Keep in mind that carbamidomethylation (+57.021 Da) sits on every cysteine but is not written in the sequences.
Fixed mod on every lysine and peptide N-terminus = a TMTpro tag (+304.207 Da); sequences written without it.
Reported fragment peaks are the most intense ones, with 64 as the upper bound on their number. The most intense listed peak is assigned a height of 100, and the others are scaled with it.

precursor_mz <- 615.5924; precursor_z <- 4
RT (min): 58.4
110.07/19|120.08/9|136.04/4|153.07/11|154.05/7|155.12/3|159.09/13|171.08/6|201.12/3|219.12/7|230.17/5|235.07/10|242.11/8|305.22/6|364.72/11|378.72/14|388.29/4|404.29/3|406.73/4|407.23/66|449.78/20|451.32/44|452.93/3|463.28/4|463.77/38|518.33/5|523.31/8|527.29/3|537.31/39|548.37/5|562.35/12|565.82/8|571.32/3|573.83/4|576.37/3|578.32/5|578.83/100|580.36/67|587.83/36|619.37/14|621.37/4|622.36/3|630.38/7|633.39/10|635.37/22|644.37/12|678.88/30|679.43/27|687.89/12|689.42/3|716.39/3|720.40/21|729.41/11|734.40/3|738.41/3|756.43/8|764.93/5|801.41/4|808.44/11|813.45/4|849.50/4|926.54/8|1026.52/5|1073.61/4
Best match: VNTHGIFTISTASM[Oxidation]VEK, 99%
Modified residues: oxidation on M14; Elemental formula: C96[13C]14H181N23[15N]4O33S; Share of listed intensity explained: 74%; Measured neutral mass: 2458.340 Da
Marked peaks: 110.07 is H immonium, 120.08 is F immonium, 201.12 is int IS, 235.07 is int SM[Oxidation], 305.22 is intact tag, 378.72 is b4++, 404.29 is b1, 407.23 is b5++, 451.32 is y1, 463.77 is b6++, 518.33 is b2, 537.31 is b7++, 562.35 is y2-H2O, 578.83 is b8-H2O++, 580.36 is y2, 587.83 is b8++, 619.37 is b3, 635.37 is b9-H2O++, 644.37 is b9++, 678.88 is b10-H2O++, 679.43 is y3, 687.89 is b10++, 729.41 is b11-H2O++, 738.41 is b11++, 756.43 is b4, 764.93 is b12-H2O++, 813.45 is b5, 849.50 is y5-CH4SO, 926.54 is b6, 1073.61 is b7

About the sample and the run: The origin of the sample is Homo sapiens. Recorded for this sample: material: cells. Proteins were cut into peptides with trypsin. Fragmentation method: HCD.